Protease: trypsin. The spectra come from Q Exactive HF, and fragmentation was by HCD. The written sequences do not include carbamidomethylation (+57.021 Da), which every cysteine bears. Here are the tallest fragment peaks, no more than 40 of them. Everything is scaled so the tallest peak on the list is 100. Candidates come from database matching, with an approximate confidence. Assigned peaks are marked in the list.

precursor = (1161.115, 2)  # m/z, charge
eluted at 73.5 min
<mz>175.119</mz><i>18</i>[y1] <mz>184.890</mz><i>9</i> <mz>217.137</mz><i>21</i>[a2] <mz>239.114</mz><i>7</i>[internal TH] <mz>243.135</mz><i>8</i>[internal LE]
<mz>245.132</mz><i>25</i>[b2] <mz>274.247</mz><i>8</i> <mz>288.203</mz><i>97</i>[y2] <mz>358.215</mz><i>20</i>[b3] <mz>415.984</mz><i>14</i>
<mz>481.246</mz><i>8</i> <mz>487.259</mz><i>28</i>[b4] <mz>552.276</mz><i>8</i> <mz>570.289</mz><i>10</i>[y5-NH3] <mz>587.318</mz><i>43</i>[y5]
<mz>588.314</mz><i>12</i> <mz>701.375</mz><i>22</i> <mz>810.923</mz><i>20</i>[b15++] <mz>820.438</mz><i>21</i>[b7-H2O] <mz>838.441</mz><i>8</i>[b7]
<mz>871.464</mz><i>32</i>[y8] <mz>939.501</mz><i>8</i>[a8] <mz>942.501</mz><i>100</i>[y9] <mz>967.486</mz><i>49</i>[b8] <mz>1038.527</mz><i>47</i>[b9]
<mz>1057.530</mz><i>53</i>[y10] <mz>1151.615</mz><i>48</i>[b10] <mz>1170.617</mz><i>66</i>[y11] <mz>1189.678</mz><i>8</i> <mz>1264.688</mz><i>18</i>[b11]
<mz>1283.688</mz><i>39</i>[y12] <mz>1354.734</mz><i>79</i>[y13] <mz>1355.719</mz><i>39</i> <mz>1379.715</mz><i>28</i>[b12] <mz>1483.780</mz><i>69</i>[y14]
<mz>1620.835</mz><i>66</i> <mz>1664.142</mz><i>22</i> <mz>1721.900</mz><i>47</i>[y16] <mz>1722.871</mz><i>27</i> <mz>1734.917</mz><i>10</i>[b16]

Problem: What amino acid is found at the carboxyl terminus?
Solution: The residue is arginine (R).

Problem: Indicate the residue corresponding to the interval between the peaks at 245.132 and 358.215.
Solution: It works out to 113.083, which fits leucine or isoleucine (L/I) (residue mass 113.084).

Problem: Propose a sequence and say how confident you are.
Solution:
  MLLELTHEAIIDAGLNPSDLR: very high

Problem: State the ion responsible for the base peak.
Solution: Assignment for m/z 942.501: y9, i.e. the last 9 residues (AGLNPSDLR), charge 1+.

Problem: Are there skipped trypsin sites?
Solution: No missed sites.